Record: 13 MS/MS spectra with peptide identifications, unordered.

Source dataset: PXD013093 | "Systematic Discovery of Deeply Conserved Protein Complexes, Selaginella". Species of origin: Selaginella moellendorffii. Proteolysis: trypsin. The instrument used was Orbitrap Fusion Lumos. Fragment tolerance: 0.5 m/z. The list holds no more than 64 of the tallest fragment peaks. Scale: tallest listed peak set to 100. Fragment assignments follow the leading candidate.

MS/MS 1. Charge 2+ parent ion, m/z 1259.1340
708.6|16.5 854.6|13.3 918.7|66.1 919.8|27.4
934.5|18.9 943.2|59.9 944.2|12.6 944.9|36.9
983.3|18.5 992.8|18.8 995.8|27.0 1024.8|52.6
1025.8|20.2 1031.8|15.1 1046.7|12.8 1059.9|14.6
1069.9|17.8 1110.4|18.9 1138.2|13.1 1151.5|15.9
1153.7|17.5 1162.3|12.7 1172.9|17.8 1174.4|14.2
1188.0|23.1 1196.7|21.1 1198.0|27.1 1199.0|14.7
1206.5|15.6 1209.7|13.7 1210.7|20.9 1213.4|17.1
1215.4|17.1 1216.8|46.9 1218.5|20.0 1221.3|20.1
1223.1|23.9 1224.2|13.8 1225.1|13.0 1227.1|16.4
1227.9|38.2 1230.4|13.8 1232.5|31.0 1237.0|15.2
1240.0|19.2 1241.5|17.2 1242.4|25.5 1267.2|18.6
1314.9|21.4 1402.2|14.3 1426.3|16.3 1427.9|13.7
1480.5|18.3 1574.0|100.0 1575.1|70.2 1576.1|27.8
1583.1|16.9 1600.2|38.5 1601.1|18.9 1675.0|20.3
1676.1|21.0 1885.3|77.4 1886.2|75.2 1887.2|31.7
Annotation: y_6 (708.6), y_8 +PL (918.7), y_9 +Q (1046.7), y_14 (1574.0), y_15 +T (1675.0), y_17 +PL (1885.3), y_17++ (943.2), b_8 (944.9), b_14 (1600.2), b_14-NH3 (1583.1), y_18++ or b_9-NH3 (1024.8), y_8 13C (919.8), y_14 13C (1575.1), b_14 13C (1601.1), y_15 13C (1676.1), y_17 13C (1886.2)
Candidate: DQLIYPLTPAEETQPLTIDGM(ox)R
Conf.: 90%

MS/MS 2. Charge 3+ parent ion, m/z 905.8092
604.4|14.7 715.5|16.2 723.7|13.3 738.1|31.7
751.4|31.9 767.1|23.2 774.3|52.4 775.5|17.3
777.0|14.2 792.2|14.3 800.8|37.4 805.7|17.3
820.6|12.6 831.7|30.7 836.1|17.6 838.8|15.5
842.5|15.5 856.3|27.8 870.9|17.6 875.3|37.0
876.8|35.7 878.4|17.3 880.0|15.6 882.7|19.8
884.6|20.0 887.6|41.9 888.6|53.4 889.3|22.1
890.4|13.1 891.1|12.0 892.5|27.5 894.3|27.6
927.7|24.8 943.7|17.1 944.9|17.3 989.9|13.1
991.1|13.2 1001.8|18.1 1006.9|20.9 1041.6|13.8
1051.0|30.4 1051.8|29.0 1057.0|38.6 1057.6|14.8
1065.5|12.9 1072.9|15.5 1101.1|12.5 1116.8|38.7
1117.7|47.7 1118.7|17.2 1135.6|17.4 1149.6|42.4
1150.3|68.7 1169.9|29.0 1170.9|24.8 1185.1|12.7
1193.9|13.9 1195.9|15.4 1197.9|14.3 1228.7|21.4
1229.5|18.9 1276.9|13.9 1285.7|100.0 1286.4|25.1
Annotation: y_5 (604.4), y_7 +NL (831.7), y_8 +L (944.9), y_9 +G (1001.8), y_10 +D (1116.8), y_14++ (774.3), b_9 (1006.9), b_10 +Y (1169.9), b_12++ +PY (715.5), b_14++ +AV (800.8), b_19++ (1057.0), b_20++ +W (1149.6), b_22++ +SA (1228.7), y_11-H2O (1197.9), b_10 13C (1170.9)
Candidate: HGLDLLIEDYPYAVDGLNLWSALK
Conf.: 90%

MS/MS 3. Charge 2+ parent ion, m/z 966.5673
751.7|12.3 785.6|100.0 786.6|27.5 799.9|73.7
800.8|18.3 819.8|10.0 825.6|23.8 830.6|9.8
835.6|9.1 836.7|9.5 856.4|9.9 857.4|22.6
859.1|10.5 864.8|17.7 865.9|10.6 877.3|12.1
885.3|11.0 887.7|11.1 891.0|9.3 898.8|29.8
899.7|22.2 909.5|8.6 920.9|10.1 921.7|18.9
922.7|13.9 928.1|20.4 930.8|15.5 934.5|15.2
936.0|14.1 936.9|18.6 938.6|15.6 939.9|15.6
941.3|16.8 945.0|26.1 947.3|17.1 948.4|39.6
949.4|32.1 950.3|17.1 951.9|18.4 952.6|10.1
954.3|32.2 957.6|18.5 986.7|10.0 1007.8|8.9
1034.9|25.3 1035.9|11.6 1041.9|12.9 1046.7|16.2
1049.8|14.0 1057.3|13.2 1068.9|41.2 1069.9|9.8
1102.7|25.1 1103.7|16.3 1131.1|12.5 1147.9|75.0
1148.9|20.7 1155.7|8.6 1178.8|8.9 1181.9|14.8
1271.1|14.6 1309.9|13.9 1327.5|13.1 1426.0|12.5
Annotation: y_8 (785.6), y_9 +I (898.8), y_11 +GI (1068.9), y_12 +L (1181.9), y_13 +Q (1309.9), b_7 (751.7), b_8 +L (864.8), b_9 +G (921.7), b_10 +I (1034.9), b_11 +I (1147.9), y_8 13C (786.6), b_8 13C (865.9), b_9 13C (922.7), b_10 13C (1035.9), y_11 13C (1069.9), b_11 13C (1148.9)
Candidate: LGLPELQLGIIPGLGGTQR
Conf.: 90%

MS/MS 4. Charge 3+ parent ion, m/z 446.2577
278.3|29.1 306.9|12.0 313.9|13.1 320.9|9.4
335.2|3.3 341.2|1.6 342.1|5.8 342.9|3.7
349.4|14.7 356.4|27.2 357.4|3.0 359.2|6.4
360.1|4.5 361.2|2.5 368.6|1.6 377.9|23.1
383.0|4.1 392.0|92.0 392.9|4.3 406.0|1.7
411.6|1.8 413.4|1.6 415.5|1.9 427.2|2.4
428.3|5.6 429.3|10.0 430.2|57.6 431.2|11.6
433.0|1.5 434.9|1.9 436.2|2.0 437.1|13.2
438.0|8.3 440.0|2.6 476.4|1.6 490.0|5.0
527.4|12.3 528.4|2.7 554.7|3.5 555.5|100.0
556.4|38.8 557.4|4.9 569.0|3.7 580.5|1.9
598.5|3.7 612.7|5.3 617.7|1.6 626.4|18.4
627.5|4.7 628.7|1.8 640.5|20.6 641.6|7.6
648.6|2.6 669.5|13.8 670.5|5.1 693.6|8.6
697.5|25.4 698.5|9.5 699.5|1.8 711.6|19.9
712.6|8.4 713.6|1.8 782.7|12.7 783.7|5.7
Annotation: y_5 (555.5), y_5++ (278.3), y_6 +A (626.4), y_6++ (313.9), y_7 +A (697.5), y_7++ (349.4), b_5 (527.4), b_6 +I (640.5), b_6++ (320.9), b_7 +A (711.6), b_7++ (356.4), b_8 +A (782.7), b_8++ (392.0), b_7-H2O (693.6), b_5 13C (528.4), y_5 13C (556.4), y_6 13C (627.5), b_6 13C (641.6), y_7 13C (698.5), b_7 13C (712.6), b_8 13C (783.7)
Candidate: ARLDAIAAPVPDK
Conf.: 99%

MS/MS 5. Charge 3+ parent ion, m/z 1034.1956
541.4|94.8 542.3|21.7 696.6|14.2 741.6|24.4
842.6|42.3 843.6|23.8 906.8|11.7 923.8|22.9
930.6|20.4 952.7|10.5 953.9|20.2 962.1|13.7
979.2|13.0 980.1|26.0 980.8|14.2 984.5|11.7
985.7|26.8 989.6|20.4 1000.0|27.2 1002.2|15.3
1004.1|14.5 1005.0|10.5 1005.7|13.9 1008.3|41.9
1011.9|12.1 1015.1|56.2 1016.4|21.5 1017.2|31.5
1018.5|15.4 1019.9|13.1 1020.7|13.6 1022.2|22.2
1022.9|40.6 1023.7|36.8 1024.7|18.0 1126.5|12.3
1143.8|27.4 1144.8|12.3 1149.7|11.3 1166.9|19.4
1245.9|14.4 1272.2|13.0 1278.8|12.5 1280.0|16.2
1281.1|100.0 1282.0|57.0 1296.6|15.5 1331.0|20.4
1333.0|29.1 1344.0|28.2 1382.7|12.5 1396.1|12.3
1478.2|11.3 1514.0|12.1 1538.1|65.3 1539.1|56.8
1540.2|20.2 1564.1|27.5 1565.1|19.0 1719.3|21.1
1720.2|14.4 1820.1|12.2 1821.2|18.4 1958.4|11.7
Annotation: y_5 (541.4), y_11 (1143.8), y_15 (1564.1), b_8 (842.6), b_11 +PVQ (1166.9), b_12 +I (1280.0), b_14 +EE (1538.1), b_19++ (1022.9), b_24++ (1281.1), b_28++ (1478.2), b_10-H2O (1020.7), b_11-NH3 (1149.7), y_7 or b_7 (741.6), y_5 13C (542.3), b_8 13C (843.6), y_11 13C (1144.8), b_14 13C (1539.1), y_15 13C (1565.1)
Candidate: FQPSPALTPVQIEEPPLISGEEEAPPLSQ
Conf.: 90%

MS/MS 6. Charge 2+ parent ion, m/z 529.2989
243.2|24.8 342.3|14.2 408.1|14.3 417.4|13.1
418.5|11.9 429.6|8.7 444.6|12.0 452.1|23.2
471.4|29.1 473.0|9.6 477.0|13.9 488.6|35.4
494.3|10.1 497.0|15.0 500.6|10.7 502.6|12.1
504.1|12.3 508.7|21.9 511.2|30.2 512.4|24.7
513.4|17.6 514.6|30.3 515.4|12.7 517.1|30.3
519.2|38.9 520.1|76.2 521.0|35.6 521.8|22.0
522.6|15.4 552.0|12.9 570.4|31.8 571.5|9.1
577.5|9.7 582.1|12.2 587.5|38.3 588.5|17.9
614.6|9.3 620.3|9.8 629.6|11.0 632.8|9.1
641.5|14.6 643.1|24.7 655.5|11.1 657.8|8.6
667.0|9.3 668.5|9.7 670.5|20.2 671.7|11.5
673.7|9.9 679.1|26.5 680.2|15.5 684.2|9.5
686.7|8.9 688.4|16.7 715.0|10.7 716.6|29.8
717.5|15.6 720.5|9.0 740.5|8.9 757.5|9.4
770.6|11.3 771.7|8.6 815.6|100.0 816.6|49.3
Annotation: y_3 +ELR (417.4), y_4 +A (488.6), y_5 +V (587.5), y_6 +E (716.6), y_7 +V (815.6), b_3 +LEV (342.3), b_4 +E (471.4), b_5 +V (570.4), b_6 +A (641.5), b_7 +E (770.6), parent-H2O++ (520.1), b_5 13C (571.5), y_5 13C (588.5), y_6 13C (717.5), y_7 13C (816.6)
Candidate: LEVEVAELR
Conf.: 99%

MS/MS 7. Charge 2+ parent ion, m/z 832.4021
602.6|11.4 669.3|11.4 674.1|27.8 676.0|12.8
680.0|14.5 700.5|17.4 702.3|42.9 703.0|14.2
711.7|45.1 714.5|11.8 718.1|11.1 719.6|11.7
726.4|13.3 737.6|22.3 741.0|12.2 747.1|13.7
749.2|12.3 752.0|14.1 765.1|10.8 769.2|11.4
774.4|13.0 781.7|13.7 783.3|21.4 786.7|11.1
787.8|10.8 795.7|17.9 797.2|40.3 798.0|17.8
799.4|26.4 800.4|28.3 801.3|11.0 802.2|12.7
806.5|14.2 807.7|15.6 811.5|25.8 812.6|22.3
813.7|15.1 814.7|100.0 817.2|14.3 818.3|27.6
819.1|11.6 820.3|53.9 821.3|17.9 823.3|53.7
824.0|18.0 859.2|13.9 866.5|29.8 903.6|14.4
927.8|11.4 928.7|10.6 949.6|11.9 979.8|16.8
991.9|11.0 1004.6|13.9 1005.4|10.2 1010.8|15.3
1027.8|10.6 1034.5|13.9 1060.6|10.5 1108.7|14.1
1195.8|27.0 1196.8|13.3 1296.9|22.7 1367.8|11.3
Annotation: y_6 (737.6), y_7 +E (866.5), y_8 +L (979.8), y_9 +E (1108.7), y_10 +S (1195.8), y_11 +T (1296.9), y_12 +A (1367.8), y_15++ +PGA (797.2), b_10 (927.8), y_6-H2O (719.6), parent-H2O++ (823.3), y_10 13C (1196.8)
Candidate: APGAATSELESFAQER
Conf.: 99%

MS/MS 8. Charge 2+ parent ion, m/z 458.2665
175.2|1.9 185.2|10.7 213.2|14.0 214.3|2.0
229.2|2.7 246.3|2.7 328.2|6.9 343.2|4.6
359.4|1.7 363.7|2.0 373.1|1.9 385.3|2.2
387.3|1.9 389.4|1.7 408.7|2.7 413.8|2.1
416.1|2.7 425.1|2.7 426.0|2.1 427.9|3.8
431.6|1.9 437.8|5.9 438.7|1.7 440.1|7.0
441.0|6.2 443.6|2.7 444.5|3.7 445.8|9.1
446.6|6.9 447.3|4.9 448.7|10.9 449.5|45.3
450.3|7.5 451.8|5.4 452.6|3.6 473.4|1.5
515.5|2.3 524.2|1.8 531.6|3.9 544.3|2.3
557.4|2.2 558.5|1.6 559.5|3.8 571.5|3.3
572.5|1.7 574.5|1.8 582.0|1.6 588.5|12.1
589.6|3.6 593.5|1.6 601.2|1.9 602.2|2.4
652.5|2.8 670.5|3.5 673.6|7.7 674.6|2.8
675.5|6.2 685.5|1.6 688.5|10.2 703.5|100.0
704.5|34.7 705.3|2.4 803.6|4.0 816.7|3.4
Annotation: y_2 +AR (246.3), y_5 +ATI (531.6), y_6 +G (588.5), y_7 +D (703.5), y_8 +I (816.7), b_2 +VI (213.2), b_3 +D (328.2), b_4 +G (385.3), b_6 +AT (557.4), b_7 +I (670.5), y_6-NH3 (571.5), b_7-H2O (652.5), a_2 (185.2), parent-H2O++ (449.5), y_6 13C (589.6), y_7 13C (704.5)
Candidate: VIDGATIAR
Conf.: 99%

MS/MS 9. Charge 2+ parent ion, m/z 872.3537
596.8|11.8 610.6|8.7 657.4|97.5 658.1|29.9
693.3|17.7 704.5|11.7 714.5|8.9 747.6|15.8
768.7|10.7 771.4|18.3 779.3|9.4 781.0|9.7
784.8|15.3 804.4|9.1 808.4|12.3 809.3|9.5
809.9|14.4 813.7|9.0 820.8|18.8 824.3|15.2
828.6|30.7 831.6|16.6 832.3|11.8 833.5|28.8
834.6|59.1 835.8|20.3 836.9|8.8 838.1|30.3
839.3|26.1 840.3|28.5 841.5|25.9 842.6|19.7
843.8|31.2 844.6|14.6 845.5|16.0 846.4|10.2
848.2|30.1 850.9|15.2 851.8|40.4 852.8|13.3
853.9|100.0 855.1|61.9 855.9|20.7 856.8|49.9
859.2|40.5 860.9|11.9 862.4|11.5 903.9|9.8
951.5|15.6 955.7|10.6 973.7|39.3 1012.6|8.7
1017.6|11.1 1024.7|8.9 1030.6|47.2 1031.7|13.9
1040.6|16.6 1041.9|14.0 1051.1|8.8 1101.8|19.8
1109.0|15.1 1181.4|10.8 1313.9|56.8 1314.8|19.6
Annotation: y_7 (704.5), y_10 +PGD (973.7), y_11 +G (1030.6), y_12 +A (1101.8), y_14 +PD (1313.9), y_14++ (657.4), y_15++ +A (693.3), b_7 (714.5), b_8 +G (771.4), b_11 +PGD (1040.6), y_11-H2O or a_11 (1012.6), y_11 13C (1031.7), y_14 13C (1314.8)
Candidate: DDEAPDAGPGDGGEEQGK
Conf.: 90%

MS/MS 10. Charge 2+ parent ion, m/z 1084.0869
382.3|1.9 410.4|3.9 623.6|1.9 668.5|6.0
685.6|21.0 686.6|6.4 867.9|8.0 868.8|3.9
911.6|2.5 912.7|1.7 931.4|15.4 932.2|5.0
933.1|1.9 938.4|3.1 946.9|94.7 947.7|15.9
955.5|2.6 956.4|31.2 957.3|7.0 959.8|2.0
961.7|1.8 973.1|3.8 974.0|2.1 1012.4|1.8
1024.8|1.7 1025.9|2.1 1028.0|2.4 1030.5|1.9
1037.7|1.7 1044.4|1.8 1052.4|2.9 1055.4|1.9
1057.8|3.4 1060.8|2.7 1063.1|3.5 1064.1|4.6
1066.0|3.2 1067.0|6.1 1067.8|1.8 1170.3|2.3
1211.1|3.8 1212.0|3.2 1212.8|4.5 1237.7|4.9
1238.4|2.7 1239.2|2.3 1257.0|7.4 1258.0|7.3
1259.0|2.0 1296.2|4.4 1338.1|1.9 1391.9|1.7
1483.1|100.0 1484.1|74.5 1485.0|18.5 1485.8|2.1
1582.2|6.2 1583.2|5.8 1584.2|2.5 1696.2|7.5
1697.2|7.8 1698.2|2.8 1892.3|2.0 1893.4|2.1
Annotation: y_8 (959.8), y_11 +PTV (1257.0), y_13 +PE (1483.1), y_14 +V (1582.2), y_15 +N (1696.2), y_17++ +PV (946.9), b_6 (685.6), b_8 +PE (911.6), b_6-NH3 (668.5), b_6 13C (686.6), b_8 13C (912.7), y_11 13C (1258.0), y_13 13C (1484.1), y_14 13C (1583.2), y_15 13C (1697.2)
Candidate: FQPVNVPEPTVDETIQILK
Conf.: 90%

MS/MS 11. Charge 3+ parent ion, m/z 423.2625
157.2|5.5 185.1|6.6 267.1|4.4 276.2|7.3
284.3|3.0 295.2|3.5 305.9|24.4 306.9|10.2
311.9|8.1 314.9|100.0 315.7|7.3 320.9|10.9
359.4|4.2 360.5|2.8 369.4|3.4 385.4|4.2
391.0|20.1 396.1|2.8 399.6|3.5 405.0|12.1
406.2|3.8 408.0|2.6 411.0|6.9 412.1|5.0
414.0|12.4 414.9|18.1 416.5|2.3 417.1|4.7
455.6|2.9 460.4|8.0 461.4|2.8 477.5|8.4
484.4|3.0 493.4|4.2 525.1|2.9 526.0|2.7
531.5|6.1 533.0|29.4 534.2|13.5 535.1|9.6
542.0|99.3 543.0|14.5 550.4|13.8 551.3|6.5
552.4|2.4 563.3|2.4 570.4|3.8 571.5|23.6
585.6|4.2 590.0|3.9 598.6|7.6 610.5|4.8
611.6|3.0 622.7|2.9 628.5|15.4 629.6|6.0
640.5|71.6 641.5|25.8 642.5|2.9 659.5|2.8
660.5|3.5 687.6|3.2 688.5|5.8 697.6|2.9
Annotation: y_3 +IAR (359.4), y_4 +T (460.4), y_5 +A (531.5), y_6 +P (628.5), y_6++ (314.9), b_6 (640.5), b_6++ (320.9), b_8++ +PA (405.0), y_6-H2O++ (305.9), b_6-H2O++ (311.9), y_4 13C (461.4), y_6 13C (629.6), b_6 13C (641.5)
Candidate: VTKPTIPATIAR
Conf.: 90%

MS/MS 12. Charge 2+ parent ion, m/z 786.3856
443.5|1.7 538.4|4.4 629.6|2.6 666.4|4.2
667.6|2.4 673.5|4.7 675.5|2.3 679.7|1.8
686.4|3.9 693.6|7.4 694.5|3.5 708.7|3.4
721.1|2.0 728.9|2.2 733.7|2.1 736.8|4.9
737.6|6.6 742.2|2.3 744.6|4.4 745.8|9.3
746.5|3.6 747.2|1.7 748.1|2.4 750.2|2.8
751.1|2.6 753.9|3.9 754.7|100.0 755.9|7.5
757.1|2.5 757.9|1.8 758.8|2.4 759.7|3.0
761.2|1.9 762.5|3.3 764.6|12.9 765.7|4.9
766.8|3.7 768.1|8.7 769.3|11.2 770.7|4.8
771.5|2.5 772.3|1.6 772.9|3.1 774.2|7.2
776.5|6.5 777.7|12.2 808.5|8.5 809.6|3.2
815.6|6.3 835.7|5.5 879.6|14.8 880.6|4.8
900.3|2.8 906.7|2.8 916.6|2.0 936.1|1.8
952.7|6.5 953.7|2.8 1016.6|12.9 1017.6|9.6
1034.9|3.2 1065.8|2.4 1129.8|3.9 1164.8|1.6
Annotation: y_5 (666.4), y_6 +A (737.6), y_7 +A (808.5), y_8 +A (879.6), y_9 +H (1016.6), y_10 +L (1129.8), b_8 (693.6), b_9 +A (764.6), b_10 +A (835.7), b_11 +A (906.7), b_8-H2O (675.5), b_9-H2O (746.5), parent-H2O++ (777.7), y_5 13C (667.6), b_8 13C (694.5), b_9 13C (765.7), y_7 13C (809.6), y_8 13C (880.6)
Candidate: VGGTGALHAAAQESM(ox)R
Conf.: 99%

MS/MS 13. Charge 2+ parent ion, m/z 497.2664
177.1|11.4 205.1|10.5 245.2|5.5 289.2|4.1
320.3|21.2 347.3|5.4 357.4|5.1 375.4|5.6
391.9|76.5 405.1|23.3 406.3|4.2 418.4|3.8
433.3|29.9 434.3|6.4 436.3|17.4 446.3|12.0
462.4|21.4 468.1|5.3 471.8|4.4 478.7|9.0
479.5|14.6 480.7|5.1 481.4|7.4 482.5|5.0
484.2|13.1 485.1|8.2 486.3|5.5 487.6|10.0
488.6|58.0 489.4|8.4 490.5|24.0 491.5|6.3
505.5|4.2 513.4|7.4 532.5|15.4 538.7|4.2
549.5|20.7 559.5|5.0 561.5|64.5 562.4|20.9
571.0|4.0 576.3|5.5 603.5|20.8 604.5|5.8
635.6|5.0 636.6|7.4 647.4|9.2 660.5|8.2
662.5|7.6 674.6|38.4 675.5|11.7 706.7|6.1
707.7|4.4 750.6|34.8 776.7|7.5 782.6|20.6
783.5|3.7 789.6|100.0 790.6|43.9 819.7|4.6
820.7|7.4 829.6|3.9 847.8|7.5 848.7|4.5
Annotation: y_3 +SIK (347.3), y_4 +D (462.4), y_5 +V (561.5), y_6 +I (674.6), y_7 +D (789.6), b_3 +GFD (320.3), b_4 +I (433.3), b_5 +V (532.5), b_6 +D (647.4), b_8-H2O (829.6), parent-H2O++ (488.6), b_4 13C (434.3), y_5 13C (562.4), y_6 13C (675.5), y_7 13C (790.6)
Candidate: GFDIVDSIK
Conf.: 99%